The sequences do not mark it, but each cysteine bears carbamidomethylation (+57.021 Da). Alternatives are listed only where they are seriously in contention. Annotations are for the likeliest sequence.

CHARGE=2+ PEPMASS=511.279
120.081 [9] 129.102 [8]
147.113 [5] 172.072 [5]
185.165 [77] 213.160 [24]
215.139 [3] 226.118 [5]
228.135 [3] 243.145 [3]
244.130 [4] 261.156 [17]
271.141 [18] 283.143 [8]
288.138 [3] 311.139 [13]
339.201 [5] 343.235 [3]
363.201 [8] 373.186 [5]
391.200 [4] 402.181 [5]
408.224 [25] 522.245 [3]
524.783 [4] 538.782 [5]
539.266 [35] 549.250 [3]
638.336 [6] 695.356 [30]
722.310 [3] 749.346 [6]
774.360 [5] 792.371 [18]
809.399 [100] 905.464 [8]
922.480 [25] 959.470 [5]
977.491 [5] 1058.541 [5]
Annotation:
ion	m/z
y1+ +K	147.113
y2+ +N	261.156
y3+ +F	408.224
y4+ +M	539.266
y5+ +V	638.336
y6+ +G	695.356
y7+ +N	809.399
y8+ +L	922.480
b2+ +VL	213.160
y1-H2O+	129.102
y2-H2O+	243.145
y2-NH3+	244.130
y3-NH3+	391.200
y7-NH3+	792.371
y8-NH3+	905.464
a2+	185.165
internal NG	172.072
internal LN	228.135
internal NGV	271.141
internal GVM	288.138
internal NGVM	402.181
immonium F	120.081
Putative peptide: VLNGVMFNK (99%)
Modified residues: none
Chemical formula: C46H76N12O12S
Monoisotopic mass: 1020.5426 Da
Intensity explained: 82%
Backbone bonds with an ion: 8 of 8
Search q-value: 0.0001

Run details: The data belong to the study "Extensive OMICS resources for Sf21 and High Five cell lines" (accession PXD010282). Species listed for the study: Spodoptera frugiperda and Trichoplusia ni. The sample: strain: High Five; material: cells; extract: tryptic peptides, high pH reversed-phase prefractionated; method: MaxQuant Andromeda peak list, HCD FTMS. The enzyme used for digestion was trypsin. Processing: isotope clusters collapsed and converted to charge 1; other peaks left as measured.